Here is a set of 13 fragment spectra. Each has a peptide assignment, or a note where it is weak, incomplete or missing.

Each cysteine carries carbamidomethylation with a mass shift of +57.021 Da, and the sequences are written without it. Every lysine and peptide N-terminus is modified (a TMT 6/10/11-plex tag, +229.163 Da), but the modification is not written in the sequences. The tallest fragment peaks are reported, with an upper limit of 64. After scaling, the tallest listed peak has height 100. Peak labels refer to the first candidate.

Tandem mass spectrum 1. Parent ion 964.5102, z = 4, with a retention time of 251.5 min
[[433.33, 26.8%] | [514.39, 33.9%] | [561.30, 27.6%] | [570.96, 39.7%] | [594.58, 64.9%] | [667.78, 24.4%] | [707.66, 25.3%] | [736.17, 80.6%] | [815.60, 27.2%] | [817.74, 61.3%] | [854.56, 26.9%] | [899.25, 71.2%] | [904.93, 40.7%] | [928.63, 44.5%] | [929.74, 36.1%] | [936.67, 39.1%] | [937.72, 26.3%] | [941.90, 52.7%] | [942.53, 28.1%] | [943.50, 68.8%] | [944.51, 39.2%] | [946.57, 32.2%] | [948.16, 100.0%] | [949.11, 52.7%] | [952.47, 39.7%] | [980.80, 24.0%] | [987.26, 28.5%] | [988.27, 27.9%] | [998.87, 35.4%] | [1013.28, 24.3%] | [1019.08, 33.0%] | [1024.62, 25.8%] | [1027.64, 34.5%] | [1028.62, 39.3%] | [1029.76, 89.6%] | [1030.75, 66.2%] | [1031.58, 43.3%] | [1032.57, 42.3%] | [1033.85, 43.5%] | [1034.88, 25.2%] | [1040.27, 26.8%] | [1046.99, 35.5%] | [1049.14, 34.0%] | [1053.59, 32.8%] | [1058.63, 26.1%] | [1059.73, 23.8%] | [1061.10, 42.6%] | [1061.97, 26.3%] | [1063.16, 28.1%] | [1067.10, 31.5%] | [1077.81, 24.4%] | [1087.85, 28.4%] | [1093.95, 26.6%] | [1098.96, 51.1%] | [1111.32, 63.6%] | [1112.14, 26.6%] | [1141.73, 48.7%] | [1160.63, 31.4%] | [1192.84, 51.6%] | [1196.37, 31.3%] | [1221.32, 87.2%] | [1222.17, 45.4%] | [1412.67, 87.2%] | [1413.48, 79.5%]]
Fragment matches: 433.33 (y2), 561.30 (y3), 667.78 (y9++), 707.66 (b10++), 815.60 (b5), 928.63 (b6), 943.50 (y21+++), 948.16 (y14++), 980.80 (b14++), 1027.64 (b7), 1029.76 (y15++), 1046.99 (y24+++), 1111.32 (y16++), 1192.84 (y17++), 1196.37 (b18++), 1221.32 (y18++), 1412.67 (b21++)
Hits:
  YLLPVLVLCLGYYYSTNEEFRPEMLQGK via the M+1 peak: 0.75
  YLLPVLVLCLGYYYSTN[+0.9840]EEFRPEMLQGK: 0.25
The 1 Da shift has two readings: isotope or deamidation.
Source protein: 11-beta-hydroxysteroid dehydrogenase 1 (Hsd11b1, P16232)

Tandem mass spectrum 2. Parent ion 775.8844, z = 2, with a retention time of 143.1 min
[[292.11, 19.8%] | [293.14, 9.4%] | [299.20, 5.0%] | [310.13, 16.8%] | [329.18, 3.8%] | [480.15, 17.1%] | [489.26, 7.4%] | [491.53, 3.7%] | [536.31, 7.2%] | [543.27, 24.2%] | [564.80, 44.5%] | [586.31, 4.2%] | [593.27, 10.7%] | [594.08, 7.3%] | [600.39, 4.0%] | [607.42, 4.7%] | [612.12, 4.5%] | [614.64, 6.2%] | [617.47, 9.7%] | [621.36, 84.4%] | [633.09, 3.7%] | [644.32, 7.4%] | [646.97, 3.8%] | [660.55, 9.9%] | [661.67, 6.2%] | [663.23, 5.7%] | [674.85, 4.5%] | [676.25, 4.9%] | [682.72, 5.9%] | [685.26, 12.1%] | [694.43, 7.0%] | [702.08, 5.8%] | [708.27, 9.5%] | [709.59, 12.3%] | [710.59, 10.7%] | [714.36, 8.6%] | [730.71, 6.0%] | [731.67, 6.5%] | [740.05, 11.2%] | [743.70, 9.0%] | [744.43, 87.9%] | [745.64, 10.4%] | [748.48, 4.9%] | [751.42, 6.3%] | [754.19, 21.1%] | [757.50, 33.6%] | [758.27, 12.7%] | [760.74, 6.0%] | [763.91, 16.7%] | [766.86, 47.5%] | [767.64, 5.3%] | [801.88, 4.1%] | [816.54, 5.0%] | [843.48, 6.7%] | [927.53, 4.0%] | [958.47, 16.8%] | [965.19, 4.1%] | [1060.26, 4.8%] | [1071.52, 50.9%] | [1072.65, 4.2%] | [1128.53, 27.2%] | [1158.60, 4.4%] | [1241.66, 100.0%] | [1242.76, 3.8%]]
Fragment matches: 292.11 (y2-H2O), 310.13 (y2), 480.15 (y4), 586.31 (b4), 593.27 (y5), 708.27 (y6), 766.86 (p-H2O++), 843.48 (b6), 958.47 (b7), 1071.52 (b8), 1072.65 (b8 M+1), 1128.53 (b9), 1241.66 (b10), 1242.76 (b10 M+1)
Hits:
  NAGNEQDLGIQY: 0.98
Source protein: Catenin alpha-1 (Ctnna1, Q5U302)

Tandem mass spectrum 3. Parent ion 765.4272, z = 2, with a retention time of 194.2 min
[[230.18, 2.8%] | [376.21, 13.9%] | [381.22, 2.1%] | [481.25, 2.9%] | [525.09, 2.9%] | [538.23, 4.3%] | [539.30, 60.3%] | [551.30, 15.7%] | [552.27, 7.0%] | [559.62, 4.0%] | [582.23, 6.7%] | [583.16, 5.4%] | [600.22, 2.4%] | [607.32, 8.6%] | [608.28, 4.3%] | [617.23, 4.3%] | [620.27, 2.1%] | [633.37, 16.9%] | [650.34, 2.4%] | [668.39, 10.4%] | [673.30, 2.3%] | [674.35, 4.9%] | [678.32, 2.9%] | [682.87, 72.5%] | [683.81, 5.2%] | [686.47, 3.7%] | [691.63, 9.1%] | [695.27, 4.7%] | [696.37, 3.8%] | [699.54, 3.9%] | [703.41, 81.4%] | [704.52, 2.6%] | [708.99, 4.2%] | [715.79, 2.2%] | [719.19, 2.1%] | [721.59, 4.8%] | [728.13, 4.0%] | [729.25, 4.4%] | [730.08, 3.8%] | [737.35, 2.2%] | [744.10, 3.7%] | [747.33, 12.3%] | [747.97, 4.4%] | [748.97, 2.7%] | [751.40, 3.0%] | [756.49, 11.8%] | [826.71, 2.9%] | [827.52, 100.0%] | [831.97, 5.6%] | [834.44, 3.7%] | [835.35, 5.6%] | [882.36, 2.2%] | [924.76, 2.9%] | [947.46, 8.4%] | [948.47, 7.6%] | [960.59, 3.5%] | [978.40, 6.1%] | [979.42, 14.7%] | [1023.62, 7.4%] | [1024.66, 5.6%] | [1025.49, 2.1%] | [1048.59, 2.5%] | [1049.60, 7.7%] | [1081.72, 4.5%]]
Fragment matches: 376.21 (y3-NH3), 582.23 (b3-H2O), 686.47 (y6-NH3), 703.41 (y6), 704.52 (y6 M+1), 756.49 (p-H2O++), 827.52 (b5), 924.76 (b6), 1023.62 (b7), 1024.66 (b7 M+1)
Hits:
  LEQQVPVNQVF: 0.98
Source protein: Large ribosomal subunit protein uL3 (Rpl3, P21531)

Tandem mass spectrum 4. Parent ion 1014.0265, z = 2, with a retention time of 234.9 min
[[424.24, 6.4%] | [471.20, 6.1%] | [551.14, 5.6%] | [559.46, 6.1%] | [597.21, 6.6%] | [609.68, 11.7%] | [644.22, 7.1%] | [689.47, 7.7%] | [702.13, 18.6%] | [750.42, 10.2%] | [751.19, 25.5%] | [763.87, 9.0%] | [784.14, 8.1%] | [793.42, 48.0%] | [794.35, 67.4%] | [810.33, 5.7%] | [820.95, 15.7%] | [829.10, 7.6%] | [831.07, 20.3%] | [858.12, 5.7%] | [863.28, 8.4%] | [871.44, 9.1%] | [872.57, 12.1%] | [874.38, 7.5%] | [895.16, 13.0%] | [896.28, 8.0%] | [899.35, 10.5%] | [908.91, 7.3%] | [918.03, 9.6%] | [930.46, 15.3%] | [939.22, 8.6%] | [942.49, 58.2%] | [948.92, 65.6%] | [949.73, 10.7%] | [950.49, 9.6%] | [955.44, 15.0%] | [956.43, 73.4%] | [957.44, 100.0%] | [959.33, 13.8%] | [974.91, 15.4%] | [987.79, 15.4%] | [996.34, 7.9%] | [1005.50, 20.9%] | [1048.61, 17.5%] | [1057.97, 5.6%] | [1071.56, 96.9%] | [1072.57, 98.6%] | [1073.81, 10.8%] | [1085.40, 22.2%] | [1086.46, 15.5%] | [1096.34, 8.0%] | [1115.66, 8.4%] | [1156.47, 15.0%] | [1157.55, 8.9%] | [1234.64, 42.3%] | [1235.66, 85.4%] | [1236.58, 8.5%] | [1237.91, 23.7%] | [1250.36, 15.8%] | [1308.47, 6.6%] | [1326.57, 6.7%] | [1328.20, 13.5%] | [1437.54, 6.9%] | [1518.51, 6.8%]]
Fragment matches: 471.20 (b2), 793.42 (y7), 871.44 (b6), 942.49 (b7), 956.43 (y8), 1071.56 (b8), 1085.40 (y9), 1086.46 (y9 M+1), 1156.47 (y10), 1157.55 (y10 M+1), 1234.64 (b9)
Hits:
  QIDTLAAEYPSVTNYL: 0.60
  other: 0.40

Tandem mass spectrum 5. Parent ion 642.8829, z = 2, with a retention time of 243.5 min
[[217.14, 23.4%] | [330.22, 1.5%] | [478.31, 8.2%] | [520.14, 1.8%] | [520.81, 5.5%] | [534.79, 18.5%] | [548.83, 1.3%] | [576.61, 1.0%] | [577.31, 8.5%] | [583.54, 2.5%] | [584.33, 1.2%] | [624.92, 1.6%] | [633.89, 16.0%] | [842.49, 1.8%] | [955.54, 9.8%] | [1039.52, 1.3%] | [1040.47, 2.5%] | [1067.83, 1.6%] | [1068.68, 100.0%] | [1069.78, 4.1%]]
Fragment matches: 217.14 (y2), 330.22 (y3), 633.89 (p-H2O++), 842.49 (b6), 955.54 (b7), 1068.68 (b8), 1069.78 (b8 M+1)
Hits:
  VIDGLDLLPT: 0.85
  other: 0.15
Source protein: N-acetylgalactosamine-6-sulfatase (Galns, Q32KJ6)

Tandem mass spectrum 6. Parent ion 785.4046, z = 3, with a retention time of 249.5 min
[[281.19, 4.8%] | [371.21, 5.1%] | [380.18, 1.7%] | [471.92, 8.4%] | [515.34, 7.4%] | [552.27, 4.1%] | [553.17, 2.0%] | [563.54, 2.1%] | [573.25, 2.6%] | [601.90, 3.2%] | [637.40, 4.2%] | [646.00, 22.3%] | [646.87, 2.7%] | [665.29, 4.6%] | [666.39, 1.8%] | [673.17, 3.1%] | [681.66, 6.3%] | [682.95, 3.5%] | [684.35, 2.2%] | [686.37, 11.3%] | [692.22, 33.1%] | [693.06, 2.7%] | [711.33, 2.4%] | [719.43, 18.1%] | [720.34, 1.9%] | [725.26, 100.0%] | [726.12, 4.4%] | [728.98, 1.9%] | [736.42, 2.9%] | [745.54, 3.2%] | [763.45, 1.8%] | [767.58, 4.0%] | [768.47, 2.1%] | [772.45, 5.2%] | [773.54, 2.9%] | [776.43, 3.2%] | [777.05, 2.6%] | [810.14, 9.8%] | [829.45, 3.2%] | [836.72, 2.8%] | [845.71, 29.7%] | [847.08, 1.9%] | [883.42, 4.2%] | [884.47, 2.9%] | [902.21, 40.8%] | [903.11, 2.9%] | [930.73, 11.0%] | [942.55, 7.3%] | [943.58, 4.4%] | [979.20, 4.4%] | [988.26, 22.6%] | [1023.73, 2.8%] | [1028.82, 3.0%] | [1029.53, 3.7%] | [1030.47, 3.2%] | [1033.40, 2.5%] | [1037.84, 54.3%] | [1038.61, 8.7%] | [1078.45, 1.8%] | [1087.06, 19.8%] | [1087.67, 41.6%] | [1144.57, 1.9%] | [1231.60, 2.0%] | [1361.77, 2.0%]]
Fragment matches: 281.19 (y2), 380.18 (y3), 471.92 (b8++), 515.34 (b3), 552.27 (y5), 553.17 (y5 M+1), 646.00 (b11++), 665.29 (y6), 666.39 (y6 M+1), 736.42 (y7), 745.54 (b13++), 772.45 (b6), 773.54 (b6 M+1), 810.14 (b14++), 829.45 (b7), 845.71 (b15++), 902.21 (b16++), 930.73 (b17++), 942.55 (b8), 943.58 (b8 M+1), 988.26 (b18++), 1029.53 (b9), 1037.84 (b19++), 1087.06 (b20++), 1361.77 (b12)
Hits:
  DGIGTVGISNFAQEALGDVVY: 0.90

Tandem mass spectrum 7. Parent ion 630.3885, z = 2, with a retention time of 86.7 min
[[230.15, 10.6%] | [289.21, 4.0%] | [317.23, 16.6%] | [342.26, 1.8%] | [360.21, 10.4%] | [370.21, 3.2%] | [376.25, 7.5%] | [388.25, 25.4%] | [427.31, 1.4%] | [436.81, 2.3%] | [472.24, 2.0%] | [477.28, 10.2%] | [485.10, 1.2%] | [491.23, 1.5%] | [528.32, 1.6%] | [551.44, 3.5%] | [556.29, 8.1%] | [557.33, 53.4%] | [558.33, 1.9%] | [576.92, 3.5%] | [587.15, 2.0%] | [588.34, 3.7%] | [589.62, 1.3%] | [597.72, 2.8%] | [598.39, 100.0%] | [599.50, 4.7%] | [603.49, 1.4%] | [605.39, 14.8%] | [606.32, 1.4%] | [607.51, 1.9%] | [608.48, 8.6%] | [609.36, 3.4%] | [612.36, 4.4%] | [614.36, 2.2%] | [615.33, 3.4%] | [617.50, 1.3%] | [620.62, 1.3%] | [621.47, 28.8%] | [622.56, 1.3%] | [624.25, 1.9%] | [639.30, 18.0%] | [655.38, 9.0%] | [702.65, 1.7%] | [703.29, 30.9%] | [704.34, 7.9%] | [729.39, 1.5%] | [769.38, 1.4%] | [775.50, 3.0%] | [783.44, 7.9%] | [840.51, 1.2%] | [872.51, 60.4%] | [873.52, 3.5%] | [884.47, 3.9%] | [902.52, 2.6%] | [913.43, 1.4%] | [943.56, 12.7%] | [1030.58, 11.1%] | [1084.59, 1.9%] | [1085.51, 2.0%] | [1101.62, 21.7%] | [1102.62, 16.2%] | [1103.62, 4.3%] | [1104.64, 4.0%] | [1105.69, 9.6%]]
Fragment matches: 289.21 (a1), 317.23 (b1), 360.21 (a2), 370.21 (b2-H2O), 376.25 (y1), 388.25 (b2), 436.81 (y6++), 477.28 (y2), 556.29 (b4), 588.34 (y3-NH3), 605.39 (y3), 606.32 (y3 M+1), 621.47 (p-H2O++), 655.38 (b5), 775.50 (y5), 783.44 (b6), 872.51 (y6), 873.52 (y6 M+1), 884.47 (b7), 943.56 (y7)
Hits:
  SAPAVQTK: 0.99
Source protein: Trifunctional enzyme subunit beta, mitochondrial (Hadhb, Q60587)

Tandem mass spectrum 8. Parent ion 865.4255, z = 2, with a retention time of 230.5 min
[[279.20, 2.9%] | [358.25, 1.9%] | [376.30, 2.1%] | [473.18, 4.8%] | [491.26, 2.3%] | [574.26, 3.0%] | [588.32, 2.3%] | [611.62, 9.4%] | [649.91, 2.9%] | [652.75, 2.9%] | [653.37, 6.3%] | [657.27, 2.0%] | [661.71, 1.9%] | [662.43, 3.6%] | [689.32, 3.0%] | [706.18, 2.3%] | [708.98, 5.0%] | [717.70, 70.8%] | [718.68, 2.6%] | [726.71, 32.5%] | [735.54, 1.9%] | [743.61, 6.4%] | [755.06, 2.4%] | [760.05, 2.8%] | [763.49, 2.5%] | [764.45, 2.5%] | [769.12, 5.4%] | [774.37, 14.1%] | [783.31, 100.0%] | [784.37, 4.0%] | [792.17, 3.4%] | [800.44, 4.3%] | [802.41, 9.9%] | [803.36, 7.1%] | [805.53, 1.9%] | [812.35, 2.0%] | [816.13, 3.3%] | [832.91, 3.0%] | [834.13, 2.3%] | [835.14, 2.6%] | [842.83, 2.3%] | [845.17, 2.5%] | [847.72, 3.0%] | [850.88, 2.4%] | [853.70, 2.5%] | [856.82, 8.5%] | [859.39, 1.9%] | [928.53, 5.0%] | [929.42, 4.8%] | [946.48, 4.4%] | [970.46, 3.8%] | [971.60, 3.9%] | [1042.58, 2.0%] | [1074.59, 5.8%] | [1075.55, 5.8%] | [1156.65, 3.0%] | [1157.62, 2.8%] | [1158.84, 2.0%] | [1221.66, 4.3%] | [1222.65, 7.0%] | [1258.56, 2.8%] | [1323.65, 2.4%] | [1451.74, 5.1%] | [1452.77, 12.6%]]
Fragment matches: 279.20 (y2), 358.25 (b1), 491.26 (y4-H2O), 574.26 (b3), 689.32 (b4), 774.37 (a5), 802.41 (b5), 859.39 (b6), 946.48 (b7), 1074.59 (b8), 1156.65 (y10), 1157.62 (y10 M+1), 1221.66 (b9), 1451.74 (b11)
Hits:
  QSEDLGSQFTEIF: 0.90
Source protein: General vesicular transport factor p115 (Uso1, P41542)

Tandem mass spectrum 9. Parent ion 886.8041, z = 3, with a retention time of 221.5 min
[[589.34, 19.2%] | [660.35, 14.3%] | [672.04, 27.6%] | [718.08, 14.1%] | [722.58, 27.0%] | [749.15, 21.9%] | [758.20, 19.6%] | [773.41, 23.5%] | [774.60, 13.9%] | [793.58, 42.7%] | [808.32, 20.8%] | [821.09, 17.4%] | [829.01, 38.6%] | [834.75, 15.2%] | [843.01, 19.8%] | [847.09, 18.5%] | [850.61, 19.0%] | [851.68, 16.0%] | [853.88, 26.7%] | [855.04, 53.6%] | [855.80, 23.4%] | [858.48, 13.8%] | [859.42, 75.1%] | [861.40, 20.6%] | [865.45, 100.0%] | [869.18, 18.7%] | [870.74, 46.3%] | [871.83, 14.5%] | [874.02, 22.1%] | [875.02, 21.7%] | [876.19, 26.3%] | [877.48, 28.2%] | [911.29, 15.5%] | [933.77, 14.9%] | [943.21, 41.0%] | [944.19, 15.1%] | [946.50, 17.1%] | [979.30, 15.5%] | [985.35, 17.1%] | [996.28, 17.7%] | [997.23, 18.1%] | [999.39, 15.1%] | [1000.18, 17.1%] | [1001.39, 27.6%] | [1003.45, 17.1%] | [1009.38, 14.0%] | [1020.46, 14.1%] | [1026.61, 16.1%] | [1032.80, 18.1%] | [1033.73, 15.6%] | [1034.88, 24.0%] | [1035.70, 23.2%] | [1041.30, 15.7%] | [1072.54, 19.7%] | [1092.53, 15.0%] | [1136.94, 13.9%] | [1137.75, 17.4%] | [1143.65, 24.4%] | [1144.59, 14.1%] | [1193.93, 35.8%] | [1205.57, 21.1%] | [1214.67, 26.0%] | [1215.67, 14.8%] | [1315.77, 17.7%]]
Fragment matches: 589.34 (y5), 660.35 (y6), 722.58 (b11++), 773.41 (y7), 774.60 (y7 M+1), 793.58 (b13++), 829.01 (b14++), 943.21 (b16++), 999.39 (b17++), 1072.54 (y10), 1092.53 (b8), 1143.65 (y11), 1144.59 (y11 M+1), 1193.93 (b21++), 1205.57 (b9), 1214.67 (y12), 1215.67 (y12 M+1), 1315.77 (y13)
Hits:
  ACQGM[+15.9949]SVIIHTAAALDIAGFLPR via the M+1 peak: 0.99
Source protein: NADPH-dependent 3-keto-steroid reductase Hsd3b5 (Hsd3b5, P27364)

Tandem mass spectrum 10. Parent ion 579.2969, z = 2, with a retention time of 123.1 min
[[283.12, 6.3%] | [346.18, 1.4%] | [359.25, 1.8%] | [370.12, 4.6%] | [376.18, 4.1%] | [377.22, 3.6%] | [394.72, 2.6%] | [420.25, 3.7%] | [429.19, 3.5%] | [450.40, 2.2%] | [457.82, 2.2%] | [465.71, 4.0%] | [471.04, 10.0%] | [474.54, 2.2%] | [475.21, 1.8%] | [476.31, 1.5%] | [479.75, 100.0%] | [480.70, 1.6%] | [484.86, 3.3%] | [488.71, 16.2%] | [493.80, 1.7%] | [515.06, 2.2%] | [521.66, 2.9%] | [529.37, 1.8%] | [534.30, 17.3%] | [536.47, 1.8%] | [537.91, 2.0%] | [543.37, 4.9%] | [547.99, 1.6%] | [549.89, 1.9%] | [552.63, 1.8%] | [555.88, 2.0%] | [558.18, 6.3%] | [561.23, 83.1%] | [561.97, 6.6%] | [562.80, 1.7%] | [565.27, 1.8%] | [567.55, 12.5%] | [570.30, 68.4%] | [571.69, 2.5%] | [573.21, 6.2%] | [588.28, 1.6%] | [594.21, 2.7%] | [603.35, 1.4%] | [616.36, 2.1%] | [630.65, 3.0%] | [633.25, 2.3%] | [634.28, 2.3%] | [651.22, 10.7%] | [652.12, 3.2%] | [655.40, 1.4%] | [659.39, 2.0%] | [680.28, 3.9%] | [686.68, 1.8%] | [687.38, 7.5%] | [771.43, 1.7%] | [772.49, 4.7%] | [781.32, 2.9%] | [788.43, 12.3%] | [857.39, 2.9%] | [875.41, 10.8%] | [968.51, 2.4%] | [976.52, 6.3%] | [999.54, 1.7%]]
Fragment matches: 283.12 (y2), 370.12 (y3), 471.04 (y4), 570.30 (p-H2O++), 616.36 (b4), 687.38 (b5), 788.43 (b6), 857.39 (b7-H2O), 875.41 (b7), 976.52 (b8)
Hits:
  IDSAATSTY: 0.99
Source protein: Low molecular weight phosphotyrosine protein phosphatase (Acp1, P41498)

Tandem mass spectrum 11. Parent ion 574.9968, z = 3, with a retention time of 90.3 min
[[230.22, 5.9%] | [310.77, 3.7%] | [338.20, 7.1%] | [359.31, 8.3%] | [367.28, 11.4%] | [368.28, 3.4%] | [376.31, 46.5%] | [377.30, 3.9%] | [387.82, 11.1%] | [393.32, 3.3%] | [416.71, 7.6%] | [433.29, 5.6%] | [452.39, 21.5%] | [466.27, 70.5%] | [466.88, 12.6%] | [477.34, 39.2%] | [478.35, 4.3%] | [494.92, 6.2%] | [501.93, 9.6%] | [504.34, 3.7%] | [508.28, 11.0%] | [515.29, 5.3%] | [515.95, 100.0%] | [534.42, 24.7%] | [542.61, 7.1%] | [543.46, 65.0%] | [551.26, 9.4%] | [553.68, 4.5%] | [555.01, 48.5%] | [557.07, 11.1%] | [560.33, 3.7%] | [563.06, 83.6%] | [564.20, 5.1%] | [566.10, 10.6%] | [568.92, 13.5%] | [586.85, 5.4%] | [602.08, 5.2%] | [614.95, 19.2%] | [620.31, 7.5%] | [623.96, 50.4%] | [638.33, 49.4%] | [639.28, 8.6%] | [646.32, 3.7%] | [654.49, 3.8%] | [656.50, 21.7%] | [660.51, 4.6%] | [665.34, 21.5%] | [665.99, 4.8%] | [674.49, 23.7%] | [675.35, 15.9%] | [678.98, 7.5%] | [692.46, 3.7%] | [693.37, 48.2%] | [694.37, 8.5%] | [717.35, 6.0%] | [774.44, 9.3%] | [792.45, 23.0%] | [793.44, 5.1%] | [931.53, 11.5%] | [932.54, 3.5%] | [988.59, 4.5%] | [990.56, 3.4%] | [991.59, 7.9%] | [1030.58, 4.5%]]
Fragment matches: 359.31 (y1-NH3), 367.28 (b1), 376.31 (y1), 377.30 (y1 M+1), 416.71 (b6++), 466.27 (b7++), 477.34 (y2), 478.35 (y2 M+1), 494.92 (y7++), 515.95 (b8++), 534.42 (y8-H2O++), 543.46 (y8++), 551.26 (b3), 560.33 (y3-H2O), 586.85 (y9++), 614.95 (b10-H2O++), 620.31 (b4-H2O), 623.96 (b10++), 638.33 (b4), 639.28 (b4 M+1), 665.34 (b11-H2O++), 674.49 (b11++), 678.98 (y11++), 693.37 (y4), 694.37 (y4 M+1), 717.35 (b5-H2O), 774.44 (y5-H2O), 792.45 (y5), 793.44 (y5 M+1), 931.53 (b7), 932.54 (b7 M+1), 988.59 (y7), 1030.58 (b8)
Hits:
  HPSSPPVVDTTK: 0.99

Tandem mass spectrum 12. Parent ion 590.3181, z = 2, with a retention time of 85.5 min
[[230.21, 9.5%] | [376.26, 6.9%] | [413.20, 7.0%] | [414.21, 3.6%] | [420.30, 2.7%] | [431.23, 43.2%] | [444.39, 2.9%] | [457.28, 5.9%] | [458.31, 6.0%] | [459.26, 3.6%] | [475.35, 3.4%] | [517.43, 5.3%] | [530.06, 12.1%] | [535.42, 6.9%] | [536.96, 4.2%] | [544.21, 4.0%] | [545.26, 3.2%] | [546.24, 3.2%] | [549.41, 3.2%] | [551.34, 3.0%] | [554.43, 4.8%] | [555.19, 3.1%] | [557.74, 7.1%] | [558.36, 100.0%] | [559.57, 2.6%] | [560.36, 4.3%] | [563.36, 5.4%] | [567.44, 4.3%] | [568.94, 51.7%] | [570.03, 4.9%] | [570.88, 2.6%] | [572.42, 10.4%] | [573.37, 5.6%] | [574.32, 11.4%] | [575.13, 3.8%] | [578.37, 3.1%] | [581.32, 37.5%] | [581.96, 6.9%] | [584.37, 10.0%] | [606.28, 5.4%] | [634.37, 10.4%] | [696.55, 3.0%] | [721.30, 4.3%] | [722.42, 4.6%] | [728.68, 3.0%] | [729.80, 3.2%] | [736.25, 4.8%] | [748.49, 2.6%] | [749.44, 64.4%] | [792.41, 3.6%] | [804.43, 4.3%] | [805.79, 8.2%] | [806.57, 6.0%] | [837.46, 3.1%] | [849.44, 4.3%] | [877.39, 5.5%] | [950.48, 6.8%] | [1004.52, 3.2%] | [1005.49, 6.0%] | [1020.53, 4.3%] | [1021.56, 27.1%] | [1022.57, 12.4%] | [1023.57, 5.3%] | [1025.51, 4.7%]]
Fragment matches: 413.20 (y3-H2O), 431.23 (y3), 535.42 (b3), 546.24 (y4), 581.32 (p-H2O++), 634.37 (b4), 749.44 (b5), 792.41 (y6), 849.44 (a6), 877.39 (b6), 1005.49 (b7)
Hits:
  GTFVDQQR: 0.99
Source protein: Prenylated Rab acceptor protein 1 (Rabac1, O35394)

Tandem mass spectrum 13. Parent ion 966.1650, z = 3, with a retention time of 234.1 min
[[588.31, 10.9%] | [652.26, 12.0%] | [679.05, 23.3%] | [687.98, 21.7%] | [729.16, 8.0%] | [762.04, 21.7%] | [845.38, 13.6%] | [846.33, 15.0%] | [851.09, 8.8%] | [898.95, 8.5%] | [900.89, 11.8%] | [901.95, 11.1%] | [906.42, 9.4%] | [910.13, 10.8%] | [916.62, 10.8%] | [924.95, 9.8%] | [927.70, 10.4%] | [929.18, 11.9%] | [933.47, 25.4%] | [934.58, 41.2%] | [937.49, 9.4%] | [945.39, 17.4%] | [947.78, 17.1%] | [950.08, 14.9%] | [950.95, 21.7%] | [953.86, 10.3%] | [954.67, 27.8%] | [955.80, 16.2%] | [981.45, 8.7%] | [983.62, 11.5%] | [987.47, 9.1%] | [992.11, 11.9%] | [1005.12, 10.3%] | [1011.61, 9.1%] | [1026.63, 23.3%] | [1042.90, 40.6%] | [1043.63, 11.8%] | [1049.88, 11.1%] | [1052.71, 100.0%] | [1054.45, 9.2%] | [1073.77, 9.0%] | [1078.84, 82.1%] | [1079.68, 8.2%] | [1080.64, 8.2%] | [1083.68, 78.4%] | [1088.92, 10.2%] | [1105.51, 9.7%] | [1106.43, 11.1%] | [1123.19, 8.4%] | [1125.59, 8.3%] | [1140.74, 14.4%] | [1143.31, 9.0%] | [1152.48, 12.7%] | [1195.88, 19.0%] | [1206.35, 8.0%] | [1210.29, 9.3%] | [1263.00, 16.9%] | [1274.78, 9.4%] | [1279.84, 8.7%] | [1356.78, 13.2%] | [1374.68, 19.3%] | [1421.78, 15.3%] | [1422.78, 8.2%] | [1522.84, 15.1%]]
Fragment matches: 652.26 (y6), 687.98 (y14++), 729.16 (y15-H2O++), 846.33 (b14++), 910.13 (y18++), 924.95 (b16++), 947.78 (y9), 1052.71 (y21++), 1073.77 (b19++), 1078.84 (b8), 1079.68 (b8 M+1), 1105.51 (y11), 1123.19 (b20++), 1274.78 (b10), 1374.68 (y14), 1421.78 (b11), 1422.78 (b11 M+1), 1522.84 (b12)
Hits:
  SFDVDGLDPVFTPATGTPVVGGLSYR: 0.90
Source protein: Arginase-1 (Arg1, P07824)

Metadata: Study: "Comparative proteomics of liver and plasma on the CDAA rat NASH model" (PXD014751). The sample material stems from Rattus norvegicus. Recorded for this sample: strain: Han Wistar (RjHan:WI); time: 12 weeks on diet; diet: CDAA and CSAA animals mixed in one TMT plex. Proteins were subjected to digestion with trypsin. Instrument and fragmentation method: Orbitrap Fusion Lumos, CID. Fragment tolerance: 0.5 m/z.